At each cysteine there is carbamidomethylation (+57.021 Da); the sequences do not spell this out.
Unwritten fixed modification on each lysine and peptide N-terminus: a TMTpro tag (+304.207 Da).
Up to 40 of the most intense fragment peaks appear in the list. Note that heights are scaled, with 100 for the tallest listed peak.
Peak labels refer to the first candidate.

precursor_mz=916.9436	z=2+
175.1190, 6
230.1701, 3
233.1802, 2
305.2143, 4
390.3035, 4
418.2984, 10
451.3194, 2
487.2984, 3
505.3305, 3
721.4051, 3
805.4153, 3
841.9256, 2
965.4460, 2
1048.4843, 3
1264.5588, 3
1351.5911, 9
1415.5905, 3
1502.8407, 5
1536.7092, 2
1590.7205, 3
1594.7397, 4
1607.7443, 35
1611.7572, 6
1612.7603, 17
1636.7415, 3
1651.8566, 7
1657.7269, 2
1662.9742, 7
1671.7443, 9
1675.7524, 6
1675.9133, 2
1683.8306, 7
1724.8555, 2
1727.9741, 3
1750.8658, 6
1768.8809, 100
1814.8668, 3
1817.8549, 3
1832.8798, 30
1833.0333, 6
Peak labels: y1 175.1190 | whole tag 305.2143 | a1 390.3035 | b1 418.2984 | b2 505.3305 | b4 721.4051 | y8 805.4153 | y9 965.4460 | y10-CH4SO 1048.4843 | y12-CH4SO 1264.5588 | y13-CH4SO 1351.5911 | y13 1415.5905 | prec 1832.8798
Sequence: LSSEM[Oxidation]CSSAANTVR
Confidence: highly likely
Mods: oxidation on M5
Elemental formula: C66[13C]7H126N20[15N]2O28S2
Calculated mass: 1831.8729 Da
Share of listed intensity explained: 25%
Cleavages seen: 6 of 13
Protein: Lamin-B1 (LMNB1, A0A9F5IP76)
Order not shown by the fragments: S3-E4, S7-V13

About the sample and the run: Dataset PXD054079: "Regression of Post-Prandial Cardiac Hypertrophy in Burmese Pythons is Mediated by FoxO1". This one is from Python bivittatus. Recorded for this sample: material: heart ventricle tissue; mixed: pooled feeding timepoints (TMT multiplex). Digestion enzyme: trypsin. Source instrument: Q Exactive HF-X. Fragments with a clear isotope pattern were recalculated as singly charged ions.